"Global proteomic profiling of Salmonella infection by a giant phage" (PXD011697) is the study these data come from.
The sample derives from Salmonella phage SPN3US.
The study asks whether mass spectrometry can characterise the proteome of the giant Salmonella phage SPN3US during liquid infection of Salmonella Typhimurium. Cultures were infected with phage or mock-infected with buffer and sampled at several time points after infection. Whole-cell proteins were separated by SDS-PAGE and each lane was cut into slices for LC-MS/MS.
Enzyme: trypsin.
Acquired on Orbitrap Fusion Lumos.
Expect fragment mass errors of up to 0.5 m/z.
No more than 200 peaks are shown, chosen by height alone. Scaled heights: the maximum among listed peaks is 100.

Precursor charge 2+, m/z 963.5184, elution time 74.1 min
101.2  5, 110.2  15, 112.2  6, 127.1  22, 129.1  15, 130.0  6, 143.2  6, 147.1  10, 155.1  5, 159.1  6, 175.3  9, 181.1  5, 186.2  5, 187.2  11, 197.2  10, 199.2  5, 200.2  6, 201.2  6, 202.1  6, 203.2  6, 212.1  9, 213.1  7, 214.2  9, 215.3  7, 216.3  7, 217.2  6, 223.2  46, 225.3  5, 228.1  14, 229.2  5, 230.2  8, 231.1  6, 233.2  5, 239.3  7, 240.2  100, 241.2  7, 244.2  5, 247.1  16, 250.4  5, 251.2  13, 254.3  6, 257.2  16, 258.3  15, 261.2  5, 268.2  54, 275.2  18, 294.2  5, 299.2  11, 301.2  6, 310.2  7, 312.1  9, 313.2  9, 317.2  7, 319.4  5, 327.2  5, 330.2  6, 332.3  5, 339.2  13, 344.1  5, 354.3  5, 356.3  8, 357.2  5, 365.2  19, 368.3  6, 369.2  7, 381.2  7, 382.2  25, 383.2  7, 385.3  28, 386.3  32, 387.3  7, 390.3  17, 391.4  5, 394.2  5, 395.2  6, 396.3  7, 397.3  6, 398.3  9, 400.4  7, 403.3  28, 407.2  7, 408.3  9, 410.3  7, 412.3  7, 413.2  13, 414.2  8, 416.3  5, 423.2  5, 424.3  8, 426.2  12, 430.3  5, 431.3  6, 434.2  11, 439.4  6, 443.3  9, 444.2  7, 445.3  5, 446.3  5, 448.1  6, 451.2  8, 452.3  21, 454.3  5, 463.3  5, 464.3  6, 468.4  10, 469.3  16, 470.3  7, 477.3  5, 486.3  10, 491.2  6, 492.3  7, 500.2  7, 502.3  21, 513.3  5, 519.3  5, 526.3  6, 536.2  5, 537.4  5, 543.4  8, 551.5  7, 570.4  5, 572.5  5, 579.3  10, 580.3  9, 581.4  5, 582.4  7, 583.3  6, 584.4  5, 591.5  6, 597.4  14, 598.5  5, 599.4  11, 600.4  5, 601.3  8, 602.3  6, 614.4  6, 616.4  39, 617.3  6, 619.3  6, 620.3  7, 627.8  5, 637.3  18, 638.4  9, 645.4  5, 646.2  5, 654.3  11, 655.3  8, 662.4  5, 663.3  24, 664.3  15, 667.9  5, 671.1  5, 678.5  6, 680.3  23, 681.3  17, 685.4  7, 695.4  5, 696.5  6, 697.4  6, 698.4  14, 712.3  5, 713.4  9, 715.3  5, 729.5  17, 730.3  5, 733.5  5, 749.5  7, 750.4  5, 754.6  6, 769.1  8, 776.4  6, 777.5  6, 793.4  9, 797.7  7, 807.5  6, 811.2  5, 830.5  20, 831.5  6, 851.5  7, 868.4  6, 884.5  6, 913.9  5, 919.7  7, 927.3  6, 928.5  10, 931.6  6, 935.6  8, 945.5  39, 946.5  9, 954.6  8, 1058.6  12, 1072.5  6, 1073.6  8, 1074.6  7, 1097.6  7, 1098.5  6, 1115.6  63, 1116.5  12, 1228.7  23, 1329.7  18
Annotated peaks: {"127.1": "a1", "129.1": "y1-H2O", "147.1": "y1", "155.1": "b1", "240.2": "a2", "251.2": "b2-NH3", "257.2": "y2-H2O", "268.2": "b2", "275.2": "y2", "365.2": "b3-NH3", "382.2": "b3", "383.2": "b3 isotope", "385.3": "y3-H2O", "386.3": "y3-NH3", "387.3": "y3-NH3 isotope", "403.3": "y3", "452.3": "b4-NH3", "469.3": "b4", "470.3": "b4 isotope", "502.3": "y4", "579.3": "b5-H2O", "597.4": "b5", "598.5": "b5 isotope", "616.4": "y5", "617.3": "y5 isotope", "680.3": "b6-H2O", "698.4": "b6", "729.5": "y6", "730.3": "y6 isotope", "793.4": "b7-H2O", "830.5": "y7", "831.5": "y7 isotope", "868.4": "b8", "928.5": "y8-NH3", "945.5": "y8", "946.5": "y8 isotope", "954.6": "p-H2O++", "1058.6": "y9", "1097.6": "y10-H2O", "1115.6": "y10", "1116.5": "y10 isotope", "1228.7": "y11", "1329.7": "y12"}
Proposed peptide: (+26)-QINSQTLGLDTLNVQQK 90%
PTMs: an acetaldehyde adduct on the N-terminus | Calculated mass: 1925.0218 Da | Cleavages seen: 16 of 16